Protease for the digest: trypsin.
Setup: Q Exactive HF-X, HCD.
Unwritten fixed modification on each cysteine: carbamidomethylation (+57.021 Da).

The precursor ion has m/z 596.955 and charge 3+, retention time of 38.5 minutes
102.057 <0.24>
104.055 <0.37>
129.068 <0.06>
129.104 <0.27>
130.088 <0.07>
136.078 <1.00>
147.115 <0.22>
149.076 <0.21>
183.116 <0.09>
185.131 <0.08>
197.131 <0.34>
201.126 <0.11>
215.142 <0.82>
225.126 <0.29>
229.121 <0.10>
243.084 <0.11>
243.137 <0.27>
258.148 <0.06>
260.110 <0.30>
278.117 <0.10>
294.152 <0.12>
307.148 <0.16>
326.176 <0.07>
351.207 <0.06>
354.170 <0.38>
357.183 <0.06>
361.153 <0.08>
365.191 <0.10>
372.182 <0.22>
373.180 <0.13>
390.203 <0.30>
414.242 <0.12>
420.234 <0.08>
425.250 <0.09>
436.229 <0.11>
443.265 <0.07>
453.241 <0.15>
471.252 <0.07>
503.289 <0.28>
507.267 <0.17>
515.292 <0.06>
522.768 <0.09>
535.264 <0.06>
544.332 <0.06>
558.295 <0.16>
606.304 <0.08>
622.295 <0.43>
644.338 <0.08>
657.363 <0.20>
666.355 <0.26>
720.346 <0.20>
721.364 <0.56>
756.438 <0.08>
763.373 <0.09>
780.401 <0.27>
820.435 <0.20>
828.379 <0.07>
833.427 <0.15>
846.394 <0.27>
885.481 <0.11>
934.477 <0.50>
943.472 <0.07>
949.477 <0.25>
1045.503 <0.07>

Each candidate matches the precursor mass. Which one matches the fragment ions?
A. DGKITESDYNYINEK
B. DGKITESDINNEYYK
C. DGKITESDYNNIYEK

Answer A: DGKITESDYNYINEK.

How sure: confident
Peak identities:
- y(1), 147.115
- y(3), 390.203
- y(4), 503.289
- y(5), 666.355
- y(6), 780.401
- y(7), 943.472
- b(4), 414.242
- b(5), 515.292
- b(5)++, 258.148
- b(6), 644.338
- b(8), 846.394
- y(1)-H2O, 129.104
- y(1)-NH3, 130.088
- y(3)-NH3, 373.180
- y(6)-NH3, 763.373
- b(7)-H2O++, 357.183
- b(8)-H2O, 828.379
- immonium E, 102.057
- immonium Y, 136.078
Likely co-fragmented peptide: EIEVVDAAAM[Oxidation]K (2+), giving b(2) 243.137, y(2) 294.152, y(3) 365.191, b(3) 372.182, y(4) 436.229, b(4) 471.252, y(5) 507.267, y(6) 622.295, y(7) 721.364, y(8) 820.435, y(9) 949.477, b(10) 1045.503